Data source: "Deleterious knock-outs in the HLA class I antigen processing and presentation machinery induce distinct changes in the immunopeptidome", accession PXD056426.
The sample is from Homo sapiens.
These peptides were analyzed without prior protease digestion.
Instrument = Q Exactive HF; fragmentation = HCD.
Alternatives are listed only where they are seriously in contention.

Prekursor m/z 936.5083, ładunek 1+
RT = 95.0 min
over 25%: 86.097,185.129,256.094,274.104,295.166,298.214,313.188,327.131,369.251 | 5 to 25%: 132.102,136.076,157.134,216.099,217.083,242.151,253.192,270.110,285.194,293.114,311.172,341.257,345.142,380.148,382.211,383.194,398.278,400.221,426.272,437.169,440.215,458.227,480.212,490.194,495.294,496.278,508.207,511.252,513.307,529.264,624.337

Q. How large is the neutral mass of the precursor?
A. The calculation (m/z − 1.00728) × 1 returns 935.501 Da.

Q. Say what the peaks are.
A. 132.10 y1, 295.17 y2, 185.13 b2, 298.21 b3, 369.25 b4, 426.27 b5, 513.31 b6, 495.29 b6-H2O, 624.34 b7-H2O, 157.13 a2, 341.26 a4, 398.28 a5, 216.10 int(AGS), 217.08 int(SE), 242.15 int(LAG), 256.09 int(GSE-H2O), 274.10 int(GSE), 293.11 int(EY), 345.14 int(AGSE), 380.15 int(SEY), 437.17 int(GSEY), 86.10 Imm-L/I, 136.08 Imm-Y

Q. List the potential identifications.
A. ALLAGSEYL
Est. probability: 90%
Close rivals: AGSELAILY (prob. 10%)
The fragments do not clearly separate these candidates.

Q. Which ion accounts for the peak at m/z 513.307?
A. The annotation at m/z 513.307 is b6, which stands for the first 6 residues (ALLAGS), charge 1+.